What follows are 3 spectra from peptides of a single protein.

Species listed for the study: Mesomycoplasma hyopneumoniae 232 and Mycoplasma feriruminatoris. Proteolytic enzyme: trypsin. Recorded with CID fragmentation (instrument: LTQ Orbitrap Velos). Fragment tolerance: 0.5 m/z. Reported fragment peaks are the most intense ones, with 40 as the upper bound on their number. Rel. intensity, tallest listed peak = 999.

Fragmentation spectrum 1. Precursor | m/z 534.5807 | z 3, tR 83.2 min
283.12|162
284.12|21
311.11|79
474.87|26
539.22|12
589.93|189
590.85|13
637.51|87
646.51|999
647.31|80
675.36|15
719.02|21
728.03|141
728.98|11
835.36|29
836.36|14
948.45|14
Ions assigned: 675.36 = y5+, 835.36 = y6+ +C[Carbamidomethyl], 948.45 = y7+ +I, 474.87 = y7++, 589.93 = y9++ +TE, 646.51 = y10++ +L, 728.03 = y11++ +Y, 311.11 = b2+ +FY, 637.51 = y10-H2O++, 719.02 = y11-H2O++, 283.12 = a2+, 836.36 = y6+ M+1
What it could be:
1) FYLTEIC[Carbamidomethyl]DEFHK - very high, 99%

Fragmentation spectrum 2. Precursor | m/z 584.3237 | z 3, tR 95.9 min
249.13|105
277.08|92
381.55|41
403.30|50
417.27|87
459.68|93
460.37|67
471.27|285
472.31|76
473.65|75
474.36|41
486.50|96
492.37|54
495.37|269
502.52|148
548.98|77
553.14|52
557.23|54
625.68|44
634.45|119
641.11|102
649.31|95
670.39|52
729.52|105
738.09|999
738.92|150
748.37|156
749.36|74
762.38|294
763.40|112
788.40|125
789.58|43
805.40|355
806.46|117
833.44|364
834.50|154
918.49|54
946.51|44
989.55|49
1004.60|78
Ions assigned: 471.27 = y4+, 634.45 = y5+ +Y, 748.37 = y6+ +N, 805.40 = y7+ +G, 403.30 = y7++, 918.49 = y8+ +L, 459.68 = y8++, 989.55 = y9+ +A, 495.37 = y9++, 738.09 = y13++, 277.08 = b2+ +IY, 649.31 = b5+ +PQF, 762.38 = b6+ +L, 833.44 = b7+ +A, 417.27 = b7++, 946.51 = b8+ +L, 502.52 = b9++ +G, 641.11 = b11++ +NY, 788.40 = y7-NH3+, 249.13 = a2+, 472.31 = y4+ M+1, 749.36 = y6+ M+1, 763.40 = b6+ M+1, 789.58 = y7-NH3+ M+1, 806.46 = y7+ M+1, 834.50 = b7+ M+1
What it could be:
1) IYPQFLALGNYPLNK - very high, 99%

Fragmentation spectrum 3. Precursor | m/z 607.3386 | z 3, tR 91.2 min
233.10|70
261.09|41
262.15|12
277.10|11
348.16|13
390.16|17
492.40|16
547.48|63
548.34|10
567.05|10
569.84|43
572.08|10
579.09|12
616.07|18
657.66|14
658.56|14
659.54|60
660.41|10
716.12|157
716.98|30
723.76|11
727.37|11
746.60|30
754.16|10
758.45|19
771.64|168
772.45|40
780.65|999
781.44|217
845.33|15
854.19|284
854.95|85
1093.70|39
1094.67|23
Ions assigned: 746.60 = y6+, 1093.70 = y9+ +PSY, 547.48 = y9++, 716.12 = y12++ +LSH, 780.65 = y13++ +E, 854.19 = y14++ +F, 569.84 = y14+++, 261.09 = b2+ +IF, 771.64 = y13-H2O++, 233.10 = a2+, 1094.67 = y9+ M+1
What it could be:
1) IFELSHPSYPYILLK - very high, 99%

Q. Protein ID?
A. Uncharacterized protein (mhp487, Q600G8, Mesomycoplasma hyopneumoniae).

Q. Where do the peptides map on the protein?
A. FYLTEICDEFHK (9-20), IFELSHPSYPYILLK (428-442), IYPQFLALGNYPLNK (744-758).

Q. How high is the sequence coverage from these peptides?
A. 42 of 879 residues (5%).